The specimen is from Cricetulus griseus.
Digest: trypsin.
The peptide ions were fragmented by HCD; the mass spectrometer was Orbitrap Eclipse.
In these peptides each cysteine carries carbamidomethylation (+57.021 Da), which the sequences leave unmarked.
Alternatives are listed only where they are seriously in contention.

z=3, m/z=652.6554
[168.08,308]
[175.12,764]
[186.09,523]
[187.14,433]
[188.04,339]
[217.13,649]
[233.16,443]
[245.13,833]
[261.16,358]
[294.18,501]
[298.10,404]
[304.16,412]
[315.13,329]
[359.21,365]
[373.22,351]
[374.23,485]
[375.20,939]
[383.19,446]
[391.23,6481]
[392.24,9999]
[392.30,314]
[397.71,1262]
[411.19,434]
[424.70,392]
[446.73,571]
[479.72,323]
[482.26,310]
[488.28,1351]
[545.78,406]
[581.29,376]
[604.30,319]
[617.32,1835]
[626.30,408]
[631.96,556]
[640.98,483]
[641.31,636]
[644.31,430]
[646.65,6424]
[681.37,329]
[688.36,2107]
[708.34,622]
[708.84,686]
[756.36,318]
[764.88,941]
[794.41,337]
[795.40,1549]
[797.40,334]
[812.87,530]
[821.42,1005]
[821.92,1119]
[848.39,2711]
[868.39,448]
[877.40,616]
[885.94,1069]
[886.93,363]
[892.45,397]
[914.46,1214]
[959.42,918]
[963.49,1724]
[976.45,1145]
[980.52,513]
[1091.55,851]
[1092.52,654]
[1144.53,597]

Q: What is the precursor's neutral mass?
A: 1954.944 Da [(m/z − 1.00728) × 3].

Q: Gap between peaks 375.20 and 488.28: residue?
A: The residue mass of leucine or isoleucine (L/I) is 113.08, which matches the gap of 113.08.

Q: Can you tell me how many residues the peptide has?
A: It contains 17 residues.

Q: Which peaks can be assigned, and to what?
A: 175.12 is y1 +R, 304.16 is y2 +E, 375.20 is y3 +A, 488.28 is y4 +I, 617.32 is y5 +E, 688.36 is y6 +A, 848.39 is y7 +C, 424.70 is y7++, 976.45 is y8 +Q, 1144.53 is y10 +PA, 708.34 is y12++ +RD, 764.88 is y13++ +L, 821.42 is y14++ +L, 885.94 is y15++ +E, 914.46 is y16++ +G, 186.09 is b2 +QG, 315.13 is b3 +E, 980.52 is b9, 959.42 is y8-NH3, 479.72 is y8-H2O++, 756.36 is y13-NH3++, 168.08 is b2-H2O, 298.10 is b3-NH3, 411.19 is b4-NH3, 794.41 is b7-H2O, 795.40 is b7-NH3, 397.71 is b7-H2O++, 892.45 is b8-NH3, 446.73 is b8-NH3++, 963.49 is b9-NH3, 1091.55 is b10-NH3, 545.78 is b10-H2O++, 646.65 is precursor-H2O+++, 708.84 is y12++ isotope, 821.92 is y14++ isotope

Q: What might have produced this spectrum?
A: QGELLRDPAQCAEIAER, 0.99

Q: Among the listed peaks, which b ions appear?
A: b2, b3 and b9.

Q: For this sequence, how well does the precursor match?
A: theoretical_mz=652.6583; error=-4.4 ppm.

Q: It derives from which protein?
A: NudC domain-containing protein 1 (Nudcd1, A0A9J7GJA2), residues 365 to 381 (other genes whose proteins hold it: 2).